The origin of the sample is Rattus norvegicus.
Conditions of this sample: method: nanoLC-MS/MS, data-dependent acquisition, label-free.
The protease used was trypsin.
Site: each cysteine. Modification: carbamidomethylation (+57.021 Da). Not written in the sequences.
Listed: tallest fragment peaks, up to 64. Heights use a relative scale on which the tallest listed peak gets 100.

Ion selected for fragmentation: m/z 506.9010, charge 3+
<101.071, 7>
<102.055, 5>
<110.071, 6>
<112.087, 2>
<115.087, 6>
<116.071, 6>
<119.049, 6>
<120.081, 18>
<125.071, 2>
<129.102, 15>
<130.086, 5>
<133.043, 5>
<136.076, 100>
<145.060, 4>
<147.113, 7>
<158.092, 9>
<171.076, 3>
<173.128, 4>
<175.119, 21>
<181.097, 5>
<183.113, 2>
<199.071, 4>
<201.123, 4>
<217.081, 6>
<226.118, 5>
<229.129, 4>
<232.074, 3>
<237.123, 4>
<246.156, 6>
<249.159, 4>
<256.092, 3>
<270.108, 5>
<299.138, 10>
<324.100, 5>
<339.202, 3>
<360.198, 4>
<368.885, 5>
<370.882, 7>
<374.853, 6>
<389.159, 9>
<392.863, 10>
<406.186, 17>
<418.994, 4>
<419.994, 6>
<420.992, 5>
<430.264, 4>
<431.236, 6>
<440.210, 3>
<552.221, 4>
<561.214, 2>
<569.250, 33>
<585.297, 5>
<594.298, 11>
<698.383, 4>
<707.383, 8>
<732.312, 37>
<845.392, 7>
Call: LGSEDTAIYYCAR
Posterior probability: 0.98
Modifications: only the fixed ones | Elemental formula: C65H99N17O23S | Error: -0.6 ppm | Share of listed intensity explained: 56% | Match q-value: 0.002 | Observed mass: 1517.681 Da | Order not shown by the fragments: L1-A7
Peak assignments: 175.119 (y1) | 246.156 (y2) | 406.186 (y3) | 569.250 (y4) | 732.312 (y5) | 845.392 (y6) | 158.092 (y1-NH3) | 229.129 (y2-NH3) | 389.159 (y3-NH3) | 552.221 (y4-NH3) | 145.060 (GS internal) | 199.071 (SE-H2O internal) | 217.081 (SE internal) | 232.074 (CA internal) | 324.100 (YC internal) | 102.055 (E immonium) | 112.087 (R-NH3 immonium) | 133.043 (C(cam) immonium) | 136.076 (Y immonium)